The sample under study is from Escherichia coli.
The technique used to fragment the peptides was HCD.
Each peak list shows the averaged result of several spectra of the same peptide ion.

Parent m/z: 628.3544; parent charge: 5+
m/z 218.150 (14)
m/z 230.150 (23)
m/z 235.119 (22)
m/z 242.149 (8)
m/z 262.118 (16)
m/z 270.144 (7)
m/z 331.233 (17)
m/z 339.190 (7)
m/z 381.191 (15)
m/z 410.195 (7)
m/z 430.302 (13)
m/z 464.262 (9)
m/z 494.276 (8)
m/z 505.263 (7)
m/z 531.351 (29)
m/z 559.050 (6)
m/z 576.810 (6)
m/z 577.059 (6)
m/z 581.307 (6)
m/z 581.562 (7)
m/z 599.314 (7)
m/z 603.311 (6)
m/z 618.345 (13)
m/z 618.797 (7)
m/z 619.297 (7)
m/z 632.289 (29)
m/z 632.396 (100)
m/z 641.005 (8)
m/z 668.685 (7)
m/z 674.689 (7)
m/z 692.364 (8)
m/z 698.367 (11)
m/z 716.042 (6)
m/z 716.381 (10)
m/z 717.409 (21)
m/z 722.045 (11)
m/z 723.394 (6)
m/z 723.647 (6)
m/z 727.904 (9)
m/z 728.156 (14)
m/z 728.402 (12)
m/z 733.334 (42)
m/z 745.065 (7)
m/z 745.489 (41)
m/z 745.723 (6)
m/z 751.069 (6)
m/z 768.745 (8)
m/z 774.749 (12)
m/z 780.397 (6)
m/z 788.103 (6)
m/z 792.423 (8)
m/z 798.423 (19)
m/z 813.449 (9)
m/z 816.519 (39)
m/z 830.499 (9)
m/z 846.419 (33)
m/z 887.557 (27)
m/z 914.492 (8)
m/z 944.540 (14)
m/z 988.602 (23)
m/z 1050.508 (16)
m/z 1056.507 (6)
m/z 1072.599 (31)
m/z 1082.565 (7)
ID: TKPHVNVGT[+57.0215]IGHVDHGKTTLTAAITTVLAK
Reliability: very likely, 90%
PTMs: carbamidomethylation on T9
Elemental formula: C138H233N41O42
Theoretical neutral mass: 3136.7357 Da
Share of listed intensity explained: 44%
Order not fixed by the main ion series: T1-K2, P3-H4, V5-N6, G8-L20, A29-K30
Peaks accounted for: 218.150 is y2; 331.233 is y3; 430.302 is y4; 531.351 is y5; 632.396 is y6; 745.489 is y7; 816.519 is y8; 887.557 is y9; 988.602 is y10; 788.103 is y23+++; 230.150 is b2; 464.262 is b4; 339.190 is b6++; 751.069 is b21+++; 774.749 is b22+++; 798.423 is b23+++; 235.119 is int PH